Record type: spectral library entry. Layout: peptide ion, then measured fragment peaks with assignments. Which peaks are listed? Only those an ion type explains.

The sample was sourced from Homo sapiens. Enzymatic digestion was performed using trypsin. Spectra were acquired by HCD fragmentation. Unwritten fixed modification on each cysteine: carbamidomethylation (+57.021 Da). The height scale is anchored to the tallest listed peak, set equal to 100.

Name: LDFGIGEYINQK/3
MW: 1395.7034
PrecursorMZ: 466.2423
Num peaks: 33
120.081 28 Imm-F
129.103 21 y1-H2O
130.087 8 y1-NH3
136.076 100 Imm-Y
143.118 10 int. GI-CO
147.113 10 y1
159.076 9 int. GE-CO
171.113 6 int. GI
187.072 23 int. GE
201.124 8 a2
205.098 8 int. FG
228.135 9 int. IN
229.119 11 b2
235.108 13 int. DF-CO
243.109 15 int. NQ
257.161 11 y2-H2O
258.145 25 y2-NH3
263.103 12 int. DF
275.171 13 y2
318.182 5 int. FGI
320.125 29 int. DFG
333.185 5 y5++
356.193 5 int. INQ
372.188 23 y3-NH3
389.216 75 y3
405.214 11 a4
433.209 22 b4
485.273 7 y4-NH3
502.300 59 y4
648.333 6 y5-NH3
665.364 42 y5
714.350 5 b7-H2O
851.434 9 y7
Match confidence: almost certain, 99%